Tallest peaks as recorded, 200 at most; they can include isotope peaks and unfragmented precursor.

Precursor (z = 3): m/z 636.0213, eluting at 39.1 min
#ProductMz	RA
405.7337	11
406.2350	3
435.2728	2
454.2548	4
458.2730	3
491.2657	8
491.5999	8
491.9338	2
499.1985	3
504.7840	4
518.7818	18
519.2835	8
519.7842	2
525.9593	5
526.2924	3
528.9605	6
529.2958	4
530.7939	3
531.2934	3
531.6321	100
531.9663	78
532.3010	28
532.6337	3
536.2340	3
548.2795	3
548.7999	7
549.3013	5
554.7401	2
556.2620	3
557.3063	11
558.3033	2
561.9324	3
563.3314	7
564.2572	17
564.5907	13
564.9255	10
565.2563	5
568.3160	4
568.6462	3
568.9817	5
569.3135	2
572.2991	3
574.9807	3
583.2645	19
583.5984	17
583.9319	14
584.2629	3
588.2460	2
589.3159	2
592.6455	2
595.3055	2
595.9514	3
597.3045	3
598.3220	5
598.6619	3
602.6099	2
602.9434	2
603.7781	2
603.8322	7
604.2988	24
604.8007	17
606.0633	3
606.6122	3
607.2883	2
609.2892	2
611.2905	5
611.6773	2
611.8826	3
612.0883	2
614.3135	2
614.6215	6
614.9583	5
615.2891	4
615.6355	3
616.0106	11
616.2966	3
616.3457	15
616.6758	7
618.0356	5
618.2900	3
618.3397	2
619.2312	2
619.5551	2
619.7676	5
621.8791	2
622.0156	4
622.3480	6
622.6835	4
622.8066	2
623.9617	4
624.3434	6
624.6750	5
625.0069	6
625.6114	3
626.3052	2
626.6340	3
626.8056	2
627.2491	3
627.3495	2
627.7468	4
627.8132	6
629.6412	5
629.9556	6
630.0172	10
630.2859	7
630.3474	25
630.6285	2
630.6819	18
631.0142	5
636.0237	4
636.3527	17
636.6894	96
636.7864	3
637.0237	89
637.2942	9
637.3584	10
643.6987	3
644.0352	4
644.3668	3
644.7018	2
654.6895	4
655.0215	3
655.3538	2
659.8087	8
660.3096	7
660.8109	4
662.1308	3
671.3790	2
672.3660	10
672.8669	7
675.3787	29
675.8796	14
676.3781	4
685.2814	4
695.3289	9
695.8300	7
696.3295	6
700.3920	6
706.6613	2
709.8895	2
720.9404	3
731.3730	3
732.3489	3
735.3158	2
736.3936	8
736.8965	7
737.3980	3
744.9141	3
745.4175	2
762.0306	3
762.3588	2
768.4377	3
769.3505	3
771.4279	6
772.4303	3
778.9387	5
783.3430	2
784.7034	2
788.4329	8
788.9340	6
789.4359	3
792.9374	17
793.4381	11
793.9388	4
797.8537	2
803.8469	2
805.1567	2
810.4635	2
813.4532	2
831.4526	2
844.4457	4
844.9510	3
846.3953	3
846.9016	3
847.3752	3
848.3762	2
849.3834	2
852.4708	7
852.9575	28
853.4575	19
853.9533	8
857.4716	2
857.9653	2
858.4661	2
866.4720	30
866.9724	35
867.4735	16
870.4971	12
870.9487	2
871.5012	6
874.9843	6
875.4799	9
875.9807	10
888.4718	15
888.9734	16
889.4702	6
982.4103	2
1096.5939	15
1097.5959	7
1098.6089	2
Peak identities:
  435.2728 y3
  563.3314 y4
  700.3920 y5
  771.4279 y6
  870.4971 y7
  1096.5939 y9
  548.7999 y9(2+)
  675.3787 y11(2+)
  531.6321 y13(3+)
  598.3220 y15(3+)
  557.3063 b5
  810.4635 b7
  405.7337 b7(2+)
  518.7818 b9(2+)
  568.3160 b10(2+)
  603.8322 b11(2+)
  672.3660 b12(2+)
  736.3936 b13(2+)
  792.9374 b14(2+)
  866.4720 b15(2+)
  491.2657 y8-H2O(2+)
  618.3397 y10-NH3(2+)
  744.9141 y12-NH3(2+)
  788.4329 y13-NH3(2+)
  852.9575 y14-NH3(2+)
  888.4718 y15-NH3(2+)
  857.4716 b15-H2O(2+)
  857.9653 b15-NH3(2+)
  630.0172 prec-H2O(3+)
  630.3474 prec-NH3(3+)
  636.0237 prec(3+)
  406.2350 b7(2+) iso1
  519.2835 b9(2+) iso1
  519.7842 b9(2+) iso2
  531.9663 y13(3+) iso1
  532.3010 y13(3+) iso2
  532.6337 y13(3+) iso3
  549.3013 y9(2+) iso1
  598.6619 y15(3+) iso1
  630.6819 prec-NH3(3+) iso1
  631.0142 prec-NH3(3+) iso2
  672.8669 b12(2+) iso1
  675.8796 y11(2+) iso1
  676.3781 y11(2+) iso2
  736.8965 b13(2+) iso1
  737.3980 b13(2+) iso2
  745.4175 y12-NH3(2+) iso1
  772.4303 y6 iso1
  788.9340 y13-NH3(2+) iso1
  789.4359 y13-NH3(2+) iso2
  793.4381 b14(2+) iso1
  793.9388 b14(2+) iso2
  853.4575 y14-NH3(2+) iso1
  853.9533 y14-NH3(2+) iso2
  858.4661 b15-NH3(2+) iso1
  866.9724 b15(2+) iso1
  867.4735 b15(2+) iso2
  871.5012 y7 iso1
  888.9734 y15-NH3(2+) iso1
  889.4702 y15-NH3(2+) iso2
  1097.5959 y9 iso1
  1098.6089 y9 iso2
Putative peptide: LAESRPRPEVAHQLFR
Match confidence: 99%
Elemental formula: C84H136N28O23
Precursor error: +4.6 ppm
Intensity explained: 48%
Bond coverage: 11 of 15
Organism: Mus musculus
Measured neutral mass: 1905.042 Da
Residues whose order the peaks leave open: A2-E3, S4-R5, P6-R7, P8-E9

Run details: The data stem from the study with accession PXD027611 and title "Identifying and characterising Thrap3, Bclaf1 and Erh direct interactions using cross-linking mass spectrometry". Sampled organism(s): Mus musculus. Experimental condition: strain: mouse embryonic stem cells; material: nuclear extract; treatment: DSSO cross-linking; extract: anti-ARID1A immunoprecipitation, high-pH reversed-phase fractionated. Proteins were digested with trypsin. The instrument in this experiment was Orbitrap Fusion Lumos; ions were fragmented by CID.